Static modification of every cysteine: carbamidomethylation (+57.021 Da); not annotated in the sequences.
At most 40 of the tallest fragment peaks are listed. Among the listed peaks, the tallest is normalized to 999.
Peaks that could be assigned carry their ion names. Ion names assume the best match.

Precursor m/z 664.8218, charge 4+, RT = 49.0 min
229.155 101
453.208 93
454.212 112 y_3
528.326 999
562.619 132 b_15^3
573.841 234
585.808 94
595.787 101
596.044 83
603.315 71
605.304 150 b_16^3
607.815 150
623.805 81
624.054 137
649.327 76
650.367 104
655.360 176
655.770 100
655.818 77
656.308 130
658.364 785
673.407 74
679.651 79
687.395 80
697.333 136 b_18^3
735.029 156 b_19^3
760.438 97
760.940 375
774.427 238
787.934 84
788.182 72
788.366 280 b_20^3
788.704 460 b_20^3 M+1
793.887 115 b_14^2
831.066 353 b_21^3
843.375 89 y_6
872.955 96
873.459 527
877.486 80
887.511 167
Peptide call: KRSPPSWCKTTGAEVQEM(+15.99)ICKF 0.90
Elemental formula: C114H182N32O35S3; Calculated monoisotopic mass: 2655.2607 Da; Precursor error: -1.0 ppm; Bonds covered: 7 of 21; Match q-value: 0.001; Protein match: Small ribosomal subunit protein uS15 N-terminal domain-containing protein (CHLRE_07g331900v5, A8IGY1); Protein positions: 19-40; Taxon: Chlamydomonas reinhardtii; Precursor neutral mass: 2655.258 Da

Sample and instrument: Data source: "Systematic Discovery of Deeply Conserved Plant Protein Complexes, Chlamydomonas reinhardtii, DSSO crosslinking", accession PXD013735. Sample organism: Chlamydomonas reinhardtii. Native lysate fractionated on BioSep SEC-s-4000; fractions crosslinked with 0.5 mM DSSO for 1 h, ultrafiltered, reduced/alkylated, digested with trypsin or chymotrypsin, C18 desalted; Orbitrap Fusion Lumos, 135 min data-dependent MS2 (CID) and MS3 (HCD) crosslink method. Sample details: run type: fraction series; strain: UTEX 90; material: whole-cell native extract; treatment: DSSO crosslinking (0.5 mM, 1 hour); extract: size exclusion chromatography fraction of native extract; fraction: SEC fraction 15. Digest: chymotrypsin. The instrument was Orbitrap Fusion Lumos, and the fragmentation method was CID.